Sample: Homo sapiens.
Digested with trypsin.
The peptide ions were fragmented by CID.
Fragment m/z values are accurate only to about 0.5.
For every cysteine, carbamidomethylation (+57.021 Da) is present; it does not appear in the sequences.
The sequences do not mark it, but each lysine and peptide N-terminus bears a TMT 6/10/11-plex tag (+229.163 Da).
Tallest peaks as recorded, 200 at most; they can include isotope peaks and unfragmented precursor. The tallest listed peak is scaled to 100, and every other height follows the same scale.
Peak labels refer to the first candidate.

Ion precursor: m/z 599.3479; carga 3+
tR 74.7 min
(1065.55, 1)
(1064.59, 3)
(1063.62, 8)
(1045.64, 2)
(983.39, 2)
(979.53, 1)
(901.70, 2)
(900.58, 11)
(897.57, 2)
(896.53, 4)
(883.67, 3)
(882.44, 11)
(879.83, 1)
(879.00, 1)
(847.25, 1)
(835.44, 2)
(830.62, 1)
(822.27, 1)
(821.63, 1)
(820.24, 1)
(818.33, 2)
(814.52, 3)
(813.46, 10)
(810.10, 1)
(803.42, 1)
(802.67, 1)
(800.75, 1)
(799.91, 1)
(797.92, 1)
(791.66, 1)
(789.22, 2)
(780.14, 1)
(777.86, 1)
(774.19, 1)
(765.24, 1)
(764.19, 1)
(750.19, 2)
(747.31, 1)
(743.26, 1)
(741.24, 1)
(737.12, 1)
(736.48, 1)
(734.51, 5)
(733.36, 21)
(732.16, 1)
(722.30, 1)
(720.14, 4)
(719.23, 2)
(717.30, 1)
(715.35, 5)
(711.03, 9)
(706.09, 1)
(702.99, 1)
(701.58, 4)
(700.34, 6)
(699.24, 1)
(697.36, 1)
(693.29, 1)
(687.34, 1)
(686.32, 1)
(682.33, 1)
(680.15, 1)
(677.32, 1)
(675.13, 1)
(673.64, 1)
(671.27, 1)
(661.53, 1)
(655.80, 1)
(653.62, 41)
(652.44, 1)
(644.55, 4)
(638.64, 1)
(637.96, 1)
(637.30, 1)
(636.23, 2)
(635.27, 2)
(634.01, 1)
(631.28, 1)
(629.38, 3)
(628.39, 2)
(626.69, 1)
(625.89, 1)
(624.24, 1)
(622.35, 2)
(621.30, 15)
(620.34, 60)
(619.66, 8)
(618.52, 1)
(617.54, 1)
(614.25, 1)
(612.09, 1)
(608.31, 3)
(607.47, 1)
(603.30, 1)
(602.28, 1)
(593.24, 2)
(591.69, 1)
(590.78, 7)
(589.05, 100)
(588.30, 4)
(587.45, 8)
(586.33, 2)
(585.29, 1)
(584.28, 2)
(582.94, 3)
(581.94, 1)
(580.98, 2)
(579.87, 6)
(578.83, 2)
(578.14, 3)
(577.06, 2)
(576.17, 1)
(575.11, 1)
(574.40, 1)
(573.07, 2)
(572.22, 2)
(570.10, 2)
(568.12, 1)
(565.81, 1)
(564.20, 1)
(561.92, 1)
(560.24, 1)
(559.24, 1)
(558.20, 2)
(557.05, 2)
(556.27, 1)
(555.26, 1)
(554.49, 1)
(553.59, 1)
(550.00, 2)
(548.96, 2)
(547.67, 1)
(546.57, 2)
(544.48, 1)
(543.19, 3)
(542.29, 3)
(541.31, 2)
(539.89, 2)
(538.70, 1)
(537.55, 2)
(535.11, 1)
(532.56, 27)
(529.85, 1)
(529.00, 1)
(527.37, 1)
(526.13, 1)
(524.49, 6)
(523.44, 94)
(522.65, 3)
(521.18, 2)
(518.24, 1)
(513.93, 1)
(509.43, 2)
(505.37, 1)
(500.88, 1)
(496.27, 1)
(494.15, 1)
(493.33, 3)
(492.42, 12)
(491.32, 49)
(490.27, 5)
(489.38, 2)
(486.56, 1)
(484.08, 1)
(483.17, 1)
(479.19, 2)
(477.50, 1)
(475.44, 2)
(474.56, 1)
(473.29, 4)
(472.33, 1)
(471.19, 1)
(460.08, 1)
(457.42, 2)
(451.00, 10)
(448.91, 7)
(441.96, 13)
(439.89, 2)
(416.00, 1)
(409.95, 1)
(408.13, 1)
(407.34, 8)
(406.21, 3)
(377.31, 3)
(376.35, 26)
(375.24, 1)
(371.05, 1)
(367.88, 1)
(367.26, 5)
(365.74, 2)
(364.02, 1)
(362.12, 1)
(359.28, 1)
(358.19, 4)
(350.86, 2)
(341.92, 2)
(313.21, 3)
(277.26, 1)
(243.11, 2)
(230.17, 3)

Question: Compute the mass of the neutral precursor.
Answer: Taking the proton mass 1.00728 off the m/z and then multiplying by 3 gives 1795.022 Da.

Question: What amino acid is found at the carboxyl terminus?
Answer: The residue is lysine (K).

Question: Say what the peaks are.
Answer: b1 at 358.19, b1 iso1 at 359.28, y4 2+ at 367.26, y1 at 376.35, y1 iso1 at 377.31, b6 2+ at 407.34, b7-H2O 2+ at 441.96, b7 2+ at 451.00, y2-H2O at 473.29, y2 at 491.32, b8-H2O 2+ at 523.44, b8 2+ at 532.56, b3 at 542.29, y7 2+ at 548.96, b9 2+ at 589.05, y3 at 620.34, y3 iso1 at 621.30, b4 at 629.38, b10 2+ at 653.62, b5 at 700.34, b11 2+ or y11-H2O 2+ at 711.03, y4 at 733.36, y4 iso1 at 734.51, b6 at 813.46, b6 iso1 at 814.52, b7-H2O at 882.44, y5 at 896.53, y5 iso1 at 897.57, b7 at 900.58, b7 iso1 at 901.70, b8 at 1063.62, b8 iso1 at 1064.59

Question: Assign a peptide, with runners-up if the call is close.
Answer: QLASALSYLEDK, probability 0.90

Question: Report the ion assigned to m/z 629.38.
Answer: The peak at m/z 629.38 is b4: the first 4 residues (QLAS), charge 1+.

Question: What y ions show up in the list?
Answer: y1, y2, y3, y4, y5 and y7.

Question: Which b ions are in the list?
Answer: b1, b3, b4, b5, b6, b7, b8, b9 and b10.